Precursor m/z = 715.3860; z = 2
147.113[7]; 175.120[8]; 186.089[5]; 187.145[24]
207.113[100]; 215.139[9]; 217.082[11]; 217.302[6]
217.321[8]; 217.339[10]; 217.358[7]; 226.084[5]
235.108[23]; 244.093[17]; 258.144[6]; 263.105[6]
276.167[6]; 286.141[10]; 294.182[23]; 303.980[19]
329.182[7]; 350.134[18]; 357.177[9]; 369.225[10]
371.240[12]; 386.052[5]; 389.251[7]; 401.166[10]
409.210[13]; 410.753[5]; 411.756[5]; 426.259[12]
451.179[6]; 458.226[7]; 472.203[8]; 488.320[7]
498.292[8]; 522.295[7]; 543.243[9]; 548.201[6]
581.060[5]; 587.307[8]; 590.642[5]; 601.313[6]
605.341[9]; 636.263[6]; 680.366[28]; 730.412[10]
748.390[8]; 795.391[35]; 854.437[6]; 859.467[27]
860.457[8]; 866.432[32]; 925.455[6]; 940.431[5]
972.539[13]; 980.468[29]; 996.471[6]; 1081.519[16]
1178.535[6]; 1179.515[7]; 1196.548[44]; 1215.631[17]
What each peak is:
mz,ion
175.120,y1 +R
276.167,y2 +T
389.251,y3 +L
488.320,y4 +V
730.412,y6 +NQ
859.467,y7 +E
972.539,y8 +I
1215.631,y10 +NE
215.139,b2 +TI
329.182,b3 +N
458.226,b4 +E
371.240,y3-H2O
187.145,a2
Peptide: TINEIENQVLTR
Estimated confidence: 0.99
Molecular formula: C60H104N18O22
Monoisotopic mass: 1428.7573 Da
Intensity explained: 19%
Backbone bonds with an ion: 9 of 11
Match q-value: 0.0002
Species: Danio rerio
Neutral mass: 1428.757 Da
Residues the ladder does not order: T1-I2, N7-Q8
Looks chimeric with: SFDTNADGTLDFK, 2+, precursor 715.82. Ions: y1 147.113, b2 235.108, y2 294.182, b3 350.134, y3 409.210, b4 451.179, y4 522.295, b6 636.263, y6 680.366, y7 795.391, y8 866.432, y9 980.468, y10 1081.519, y11 1196.548

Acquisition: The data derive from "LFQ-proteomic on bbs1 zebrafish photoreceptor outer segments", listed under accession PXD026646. organism=Danio rerio. Conditions of this sample: material: photoreceptor outer segments (retina); genotype: bbs1 knockout; time: adult, 5 months; extract: sucrose gradient enriched outer segments. The protease here was trypsin. Instrument: Q Exactive HF, HCD.